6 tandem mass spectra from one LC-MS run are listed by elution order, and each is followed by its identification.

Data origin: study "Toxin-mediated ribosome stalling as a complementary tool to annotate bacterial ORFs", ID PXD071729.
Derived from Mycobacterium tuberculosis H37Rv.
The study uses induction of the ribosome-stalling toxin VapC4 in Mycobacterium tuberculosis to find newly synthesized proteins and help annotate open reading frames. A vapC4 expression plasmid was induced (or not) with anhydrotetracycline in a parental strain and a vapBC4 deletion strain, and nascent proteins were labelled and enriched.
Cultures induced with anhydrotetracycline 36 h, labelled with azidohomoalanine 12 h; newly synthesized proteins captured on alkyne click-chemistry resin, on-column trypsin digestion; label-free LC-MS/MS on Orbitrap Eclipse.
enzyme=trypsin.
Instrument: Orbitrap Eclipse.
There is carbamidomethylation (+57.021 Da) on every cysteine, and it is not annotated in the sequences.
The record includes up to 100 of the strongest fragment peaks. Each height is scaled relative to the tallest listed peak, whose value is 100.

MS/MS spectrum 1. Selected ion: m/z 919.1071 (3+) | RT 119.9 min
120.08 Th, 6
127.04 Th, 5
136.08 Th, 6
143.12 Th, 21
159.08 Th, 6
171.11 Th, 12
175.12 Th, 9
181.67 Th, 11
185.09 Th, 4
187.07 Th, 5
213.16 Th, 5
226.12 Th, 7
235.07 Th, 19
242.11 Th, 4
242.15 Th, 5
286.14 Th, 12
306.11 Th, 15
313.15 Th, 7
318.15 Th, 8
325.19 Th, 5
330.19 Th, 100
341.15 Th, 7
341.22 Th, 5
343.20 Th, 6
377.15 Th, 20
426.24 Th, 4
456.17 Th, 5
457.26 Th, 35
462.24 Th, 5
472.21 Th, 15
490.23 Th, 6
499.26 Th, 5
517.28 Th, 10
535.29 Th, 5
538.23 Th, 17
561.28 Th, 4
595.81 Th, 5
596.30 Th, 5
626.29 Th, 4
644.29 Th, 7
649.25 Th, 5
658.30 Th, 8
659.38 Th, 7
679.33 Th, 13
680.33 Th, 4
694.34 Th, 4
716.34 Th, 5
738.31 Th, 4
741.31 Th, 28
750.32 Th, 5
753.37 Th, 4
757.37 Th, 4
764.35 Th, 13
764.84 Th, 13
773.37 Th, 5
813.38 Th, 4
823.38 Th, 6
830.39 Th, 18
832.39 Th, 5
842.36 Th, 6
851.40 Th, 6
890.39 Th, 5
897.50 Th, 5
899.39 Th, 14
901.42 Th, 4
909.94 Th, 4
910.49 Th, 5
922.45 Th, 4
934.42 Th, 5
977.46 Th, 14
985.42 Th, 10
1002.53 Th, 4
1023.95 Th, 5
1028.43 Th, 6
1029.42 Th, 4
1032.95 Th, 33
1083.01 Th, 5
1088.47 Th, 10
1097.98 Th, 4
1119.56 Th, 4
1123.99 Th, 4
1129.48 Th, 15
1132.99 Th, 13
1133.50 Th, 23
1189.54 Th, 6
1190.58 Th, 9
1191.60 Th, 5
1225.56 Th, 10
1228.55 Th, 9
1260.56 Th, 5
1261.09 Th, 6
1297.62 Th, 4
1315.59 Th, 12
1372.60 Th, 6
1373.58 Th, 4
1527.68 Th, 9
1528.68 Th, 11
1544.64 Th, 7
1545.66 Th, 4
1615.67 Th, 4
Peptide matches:
1. AVDADTAGLVLLAGDGSVTEGTPGDCHR isolated at M+1 (firm, 99%)
Modified residues: only the fixed ones | Chemical formula: C113H184N34O44S | Organism: Mycobacterium tuberculosis | Residues whose order the peaks leave open: A1-V2, A4-D5, T6-A7, G8-L12, G14-D15, P23-H27
Identified fragments:
* 143.12 = a2
* 171.11 = b2
* 175.12 = y1
* 242.15 = internal AGL
* 286.14 = b3
* 313.15 = internal GTPG
* 341.22 = internal AGLV
* 343.20 = internal TAGL
* 472.21 = b5
* 626.29 = b7-H2O
* 644.29 = b7
* 741.31 = y6
* 842.36 = y7
* 899.39 = y8
* 1028.43 = y9
* 1083.01 = y22-NH3^2
* 1129.48 = y10
* 1190.58 = y24-H2O^2
* 1228.55 = y11
* 1315.59 = y12
* 1372.60 = y13
* 1544.64 = y15
* 1615.67 = y16

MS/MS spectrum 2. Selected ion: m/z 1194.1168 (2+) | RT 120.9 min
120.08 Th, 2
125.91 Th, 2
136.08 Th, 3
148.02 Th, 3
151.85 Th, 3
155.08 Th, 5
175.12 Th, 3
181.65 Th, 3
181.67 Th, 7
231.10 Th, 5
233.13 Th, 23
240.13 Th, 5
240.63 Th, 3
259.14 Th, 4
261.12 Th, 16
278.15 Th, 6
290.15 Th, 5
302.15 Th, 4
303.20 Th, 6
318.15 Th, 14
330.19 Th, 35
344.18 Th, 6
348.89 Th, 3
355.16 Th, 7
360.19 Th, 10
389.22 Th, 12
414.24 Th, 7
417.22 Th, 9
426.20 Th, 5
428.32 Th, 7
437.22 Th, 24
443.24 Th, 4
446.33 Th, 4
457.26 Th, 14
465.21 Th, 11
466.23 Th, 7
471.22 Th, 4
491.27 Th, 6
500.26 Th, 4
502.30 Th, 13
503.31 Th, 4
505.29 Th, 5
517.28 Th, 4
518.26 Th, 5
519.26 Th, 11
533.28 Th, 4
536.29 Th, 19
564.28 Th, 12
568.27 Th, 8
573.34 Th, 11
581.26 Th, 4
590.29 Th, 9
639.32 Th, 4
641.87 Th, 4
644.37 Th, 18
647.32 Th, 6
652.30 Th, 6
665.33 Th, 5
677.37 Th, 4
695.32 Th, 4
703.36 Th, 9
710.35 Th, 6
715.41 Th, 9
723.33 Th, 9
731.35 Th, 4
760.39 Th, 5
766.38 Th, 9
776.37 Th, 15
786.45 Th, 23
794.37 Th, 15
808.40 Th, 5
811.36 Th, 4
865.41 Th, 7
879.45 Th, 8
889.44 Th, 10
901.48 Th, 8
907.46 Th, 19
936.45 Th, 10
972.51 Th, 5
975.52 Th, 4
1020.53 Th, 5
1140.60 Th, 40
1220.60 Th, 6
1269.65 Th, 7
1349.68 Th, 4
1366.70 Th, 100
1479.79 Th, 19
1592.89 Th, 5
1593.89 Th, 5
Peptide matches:
1. FGPYVTEILPEPAADAAAAAQGVK isolated at M+1 (firm, 99%)
Modified residues: none | Chemical formula: C109H168N26O34 | Organism: Mycobacterium tuberculosis | Residues whose order the peaks leave open: F1-P3, P12-A13, A20-Q21, G22-K24
Identified fragments:
* 120.08 = Imm-F
* 136.08 = Imm-Y
* 155.08 = internal GP
* 231.10 = internal TE
* 233.13 = internal PY-CO
* 240.13 = internal PAA
* 261.12 = internal PY
* 302.15 = b3
* 303.20 = y3
* 318.15 = internal GPY
* 344.18 = internal TEI
* 355.16 = internal PAAD
* 360.19 = internal PYV
* 414.24 = y4-NH3
* 417.22 = internal GPYV
* 426.20 = internal PAADA
* 437.22 = a4
* 465.21 = b4
* 502.30 = y5
* 536.29 = a5
* 564.28 = b5
* 573.34 = y6
* 581.26 = internal PEPAAD
* 590.29 = internal PYVTE
* 644.37 = y7
* 647.32 = b6-H2O
* 665.33 = b6
* 703.36 = internal PYVTEI
* 715.41 = y8
* 766.38 = a7
* 776.37 = b7-H2O
* 786.45 = y9
* 794.37 = b7
* 889.44 = b8-H2O
* 901.48 = y10
* 907.46 = b8
* 972.51 = y11
* 1020.53 = b9
* 1140.60 = y13
* 1269.65 = y14
* 1349.68 = y15-NH3
* 1366.70 = y15
* 1479.79 = y16
* 1592.89 = y17
* 1593.89 = y17 13C

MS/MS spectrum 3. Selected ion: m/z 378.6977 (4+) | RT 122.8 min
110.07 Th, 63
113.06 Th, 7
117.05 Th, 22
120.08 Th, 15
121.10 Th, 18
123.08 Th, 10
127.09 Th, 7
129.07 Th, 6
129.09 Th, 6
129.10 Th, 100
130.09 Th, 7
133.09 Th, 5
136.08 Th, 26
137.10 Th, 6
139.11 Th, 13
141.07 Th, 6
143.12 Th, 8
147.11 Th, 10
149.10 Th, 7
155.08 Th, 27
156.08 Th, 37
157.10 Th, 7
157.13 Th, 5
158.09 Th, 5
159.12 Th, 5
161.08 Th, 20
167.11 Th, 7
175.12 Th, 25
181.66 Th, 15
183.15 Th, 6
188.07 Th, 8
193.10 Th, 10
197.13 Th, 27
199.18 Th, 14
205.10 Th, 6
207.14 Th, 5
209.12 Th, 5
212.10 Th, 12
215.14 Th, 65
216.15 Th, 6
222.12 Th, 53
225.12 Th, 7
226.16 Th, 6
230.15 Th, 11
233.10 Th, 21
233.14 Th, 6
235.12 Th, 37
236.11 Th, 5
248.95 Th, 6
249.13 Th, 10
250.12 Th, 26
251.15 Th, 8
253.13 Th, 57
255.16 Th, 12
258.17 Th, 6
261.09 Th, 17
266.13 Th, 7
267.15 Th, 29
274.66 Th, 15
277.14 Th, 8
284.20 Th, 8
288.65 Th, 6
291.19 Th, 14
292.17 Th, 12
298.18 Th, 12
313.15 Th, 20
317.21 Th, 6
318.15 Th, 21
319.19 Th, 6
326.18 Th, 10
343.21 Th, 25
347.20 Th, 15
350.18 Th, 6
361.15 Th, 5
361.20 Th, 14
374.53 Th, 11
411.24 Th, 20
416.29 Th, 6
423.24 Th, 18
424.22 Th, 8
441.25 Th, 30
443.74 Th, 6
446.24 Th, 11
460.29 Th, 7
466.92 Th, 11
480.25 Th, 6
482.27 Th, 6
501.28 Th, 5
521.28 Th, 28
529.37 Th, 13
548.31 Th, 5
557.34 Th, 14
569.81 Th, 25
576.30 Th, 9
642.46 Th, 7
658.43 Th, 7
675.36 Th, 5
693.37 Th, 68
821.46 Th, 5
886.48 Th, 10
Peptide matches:
1. MELPGYKPNTKPH (firm, 99%)
Modified residues: none | Chemical formula: C68H106N18O19S | Organism: Mycobacterium tuberculosis | Residues whose order the peaks leave open: M1-E2, G5-Y6, P8-N9, T10-K11
Identified fragments:
* 110.07 = Imm-H
* 136.08 = Imm-Y
* 156.08 = y1
* 233.10 = a2
* 253.13 = y2
* 261.09 = b2
* 313.15 = internal PNT
* 318.15 = internal PGY
* 411.24 = y7^2
* 441.25 = internal KPNT
* 446.24 = internal PGYK
* 482.27 = y4
* 521.28 = y9^2
* 569.81 = y10^2
* 675.36 = y6-H2O
* 693.37 = y6
* 821.46 = y7

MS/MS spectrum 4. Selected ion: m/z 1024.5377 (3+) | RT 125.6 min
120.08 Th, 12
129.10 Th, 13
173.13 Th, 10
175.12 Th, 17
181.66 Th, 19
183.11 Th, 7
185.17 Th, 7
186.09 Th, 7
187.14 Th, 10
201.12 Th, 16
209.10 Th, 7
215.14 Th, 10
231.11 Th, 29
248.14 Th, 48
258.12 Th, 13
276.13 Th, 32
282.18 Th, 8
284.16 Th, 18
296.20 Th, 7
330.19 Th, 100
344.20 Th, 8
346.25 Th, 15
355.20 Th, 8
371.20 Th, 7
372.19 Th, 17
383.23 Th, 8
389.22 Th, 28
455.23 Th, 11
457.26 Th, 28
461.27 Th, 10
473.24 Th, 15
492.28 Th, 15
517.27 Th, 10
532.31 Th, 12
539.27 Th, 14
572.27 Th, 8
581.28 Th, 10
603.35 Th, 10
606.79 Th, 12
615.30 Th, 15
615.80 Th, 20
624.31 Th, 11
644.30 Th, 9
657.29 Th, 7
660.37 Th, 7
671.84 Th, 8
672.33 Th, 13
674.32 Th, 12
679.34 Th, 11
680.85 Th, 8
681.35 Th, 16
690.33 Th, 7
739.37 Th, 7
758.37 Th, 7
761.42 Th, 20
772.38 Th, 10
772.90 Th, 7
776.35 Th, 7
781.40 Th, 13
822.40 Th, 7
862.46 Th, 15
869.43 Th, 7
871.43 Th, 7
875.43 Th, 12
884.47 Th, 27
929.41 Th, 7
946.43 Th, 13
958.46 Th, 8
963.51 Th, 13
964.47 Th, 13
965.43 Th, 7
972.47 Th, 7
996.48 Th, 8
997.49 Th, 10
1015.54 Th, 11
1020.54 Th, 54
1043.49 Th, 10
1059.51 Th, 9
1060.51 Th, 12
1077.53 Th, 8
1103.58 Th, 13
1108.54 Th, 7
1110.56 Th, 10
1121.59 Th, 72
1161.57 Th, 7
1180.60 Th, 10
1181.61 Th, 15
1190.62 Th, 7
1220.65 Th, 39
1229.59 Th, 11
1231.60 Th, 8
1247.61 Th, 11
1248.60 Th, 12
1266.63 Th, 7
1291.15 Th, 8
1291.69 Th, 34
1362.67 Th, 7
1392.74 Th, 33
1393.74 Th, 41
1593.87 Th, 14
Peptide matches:
1. QFITNSGTDITSLVTVTAVTGTTGTAADAKK isolated at M+2 (firm, 99%)
Modified residues: none | Chemical formula: C131H221N35O49 | Organism: Mycobacterium tuberculosis | Residues whose order the peaks leave open: Q1-F2, T4-I10, T11-V16, G24-T25, A29-K31
Identified fragments:
* 120.08 = Imm-F
* 129.10 = y1-H2O
* 248.14 = a2
* 258.12 = b2-H2O
* 276.13 = b2
* 346.25 = y3
* 372.19 = b3-NH3
* 389.22 = b3
* 461.27 = y4
* 473.24 = b4-NH3
* 532.31 = y5
* 603.35 = y6
* 761.42 = y8
* 946.43 = b9-H2O
* 963.51 = y10
* 1020.54 = y11
* 1059.51 = b10-H2O
* 1060.51 = b10-H2O 13C
* 1077.53 = b10
* 1103.58 = y12-H2O
* 1121.59 = y12
* 1220.65 = y13
* 1291.69 = y14
* 1392.74 = y15
* 1393.74 = y15 13C

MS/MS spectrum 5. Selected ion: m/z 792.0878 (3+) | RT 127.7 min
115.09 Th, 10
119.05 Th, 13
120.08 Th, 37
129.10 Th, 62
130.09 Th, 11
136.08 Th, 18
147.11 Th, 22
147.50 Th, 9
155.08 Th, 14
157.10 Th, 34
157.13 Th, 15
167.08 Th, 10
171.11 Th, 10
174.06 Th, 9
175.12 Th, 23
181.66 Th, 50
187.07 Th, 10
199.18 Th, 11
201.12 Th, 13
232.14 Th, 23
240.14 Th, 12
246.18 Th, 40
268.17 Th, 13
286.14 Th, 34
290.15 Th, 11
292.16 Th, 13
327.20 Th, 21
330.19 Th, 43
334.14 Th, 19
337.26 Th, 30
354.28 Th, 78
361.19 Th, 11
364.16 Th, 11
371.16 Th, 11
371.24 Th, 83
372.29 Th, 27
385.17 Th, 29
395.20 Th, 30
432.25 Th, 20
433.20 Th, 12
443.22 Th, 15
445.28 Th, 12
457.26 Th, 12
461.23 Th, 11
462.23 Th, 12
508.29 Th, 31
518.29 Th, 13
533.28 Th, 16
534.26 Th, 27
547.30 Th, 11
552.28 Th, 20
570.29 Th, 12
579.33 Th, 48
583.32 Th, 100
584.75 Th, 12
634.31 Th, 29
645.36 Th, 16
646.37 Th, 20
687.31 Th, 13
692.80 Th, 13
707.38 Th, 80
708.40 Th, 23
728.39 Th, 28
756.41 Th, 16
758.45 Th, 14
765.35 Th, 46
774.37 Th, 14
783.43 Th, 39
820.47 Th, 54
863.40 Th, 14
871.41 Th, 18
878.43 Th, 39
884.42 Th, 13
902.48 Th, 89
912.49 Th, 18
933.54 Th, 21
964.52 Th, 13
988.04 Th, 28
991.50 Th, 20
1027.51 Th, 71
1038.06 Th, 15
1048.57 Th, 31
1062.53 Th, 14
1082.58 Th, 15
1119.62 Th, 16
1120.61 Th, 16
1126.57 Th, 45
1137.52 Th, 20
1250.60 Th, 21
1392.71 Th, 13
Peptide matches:
1. GGPSTGLPTKTEQADLLQALYGR isolated at M+1 (firm, 99%)
Modified residues: none | Chemical formula: C103H169N29O35 | Organism: Mycobacterium tuberculosis | Residues whose order the peaks leave open: G1-S4, T5-L7, P8-E12
Identified fragments:
* 136.08 = Imm-Y
* 175.12 = y1
* 232.14 = y2
* 268.17 = internal GLP
* 286.14 = internal PST
* 327.20 = internal PTK
* 395.20 = y3
* 508.29 = y4
* 552.28 = b7-H2O
* 570.29 = b7
* 579.33 = y5
* 707.38 = y6
* 820.47 = y7
* 902.48 = y16^2
* 933.54 = y8
* 1038.06 = y19^2
* 1048.57 = y9
* 1119.62 = y10
* 1120.61 = y10 13C
* 1126.57 = b12

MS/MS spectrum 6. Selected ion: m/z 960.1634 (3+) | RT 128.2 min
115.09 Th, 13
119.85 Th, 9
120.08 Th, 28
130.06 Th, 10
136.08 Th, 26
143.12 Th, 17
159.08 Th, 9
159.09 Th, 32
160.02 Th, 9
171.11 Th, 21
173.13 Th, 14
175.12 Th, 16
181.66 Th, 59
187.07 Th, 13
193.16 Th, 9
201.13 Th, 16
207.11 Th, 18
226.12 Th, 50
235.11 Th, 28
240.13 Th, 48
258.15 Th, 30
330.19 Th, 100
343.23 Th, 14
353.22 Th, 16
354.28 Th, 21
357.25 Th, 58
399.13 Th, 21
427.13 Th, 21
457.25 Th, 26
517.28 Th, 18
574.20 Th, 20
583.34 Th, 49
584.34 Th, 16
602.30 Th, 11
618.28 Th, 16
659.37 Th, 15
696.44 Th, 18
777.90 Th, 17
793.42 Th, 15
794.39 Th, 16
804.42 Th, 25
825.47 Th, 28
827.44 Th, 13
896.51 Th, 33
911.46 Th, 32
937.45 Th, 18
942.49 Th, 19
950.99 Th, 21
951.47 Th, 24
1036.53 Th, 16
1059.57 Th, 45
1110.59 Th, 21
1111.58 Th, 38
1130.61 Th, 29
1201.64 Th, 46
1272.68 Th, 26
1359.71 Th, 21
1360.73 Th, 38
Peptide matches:
1. AVSLPSYGGSTLWANTAAAYAELPEPLK isolated at M+1 (good, 90%)
Modified residues: none | Chemical formula: C132H201N31O41 | Organism: Mycobacterium tuberculosis | Residues whose order the peaks leave open: A1-V2, L4-T16, P24-E25, P26-K28
Identified fragments:
* 136.08 = Imm-Y
* 143.12 = a2
* 159.09 = Imm-W
* 171.11 = b2
* 240.13 = b3-H2O
* 258.15 = b3
* 353.22 = b4-H2O
* 357.25 = y3
* 583.34 = y5
* 696.44 = y6
* 825.47 = y7
* 896.51 = y8
* 1059.57 = y9
* 1130.61 = y10
* 1201.64 = y11
* 1272.68 = y12